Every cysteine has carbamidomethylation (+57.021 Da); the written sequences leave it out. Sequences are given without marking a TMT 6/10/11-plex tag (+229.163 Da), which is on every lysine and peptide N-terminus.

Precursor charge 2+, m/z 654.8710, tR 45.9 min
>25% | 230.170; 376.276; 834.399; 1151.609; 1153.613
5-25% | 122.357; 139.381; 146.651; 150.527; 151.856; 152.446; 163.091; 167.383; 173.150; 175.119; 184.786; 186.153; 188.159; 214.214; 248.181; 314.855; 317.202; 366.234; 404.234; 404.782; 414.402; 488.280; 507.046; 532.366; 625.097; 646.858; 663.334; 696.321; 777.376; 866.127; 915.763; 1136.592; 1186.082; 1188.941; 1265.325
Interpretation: SSMQNGVK
Match probability: 0.99
Modifications: only the fixed ones
Mass error: +0.1 ppm
Bonds covered: 6 of 7
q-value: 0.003
Observed mass: 1307.727 Da
Stretches of unproven order: M3-Q4
Fragment annotation:
y1: 376.28
y3: 532.37
b1: 317.20
b2: 404.23
b4: 663.33
b5: 777.38
b6: 834.40
tag ion: 230.17

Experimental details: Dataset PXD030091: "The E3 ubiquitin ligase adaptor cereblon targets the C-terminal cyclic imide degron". Organisms in this study: Homo sapiens and Bos taurus. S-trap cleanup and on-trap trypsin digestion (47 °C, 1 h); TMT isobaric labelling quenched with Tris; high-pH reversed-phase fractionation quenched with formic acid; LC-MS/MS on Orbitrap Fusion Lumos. Sample conditions: strain: HEK293T; material: cells. Proteins were proteolysed with trypsin. Mass spectrometer Orbitrap Fusion Lumos, fragmentation HCD.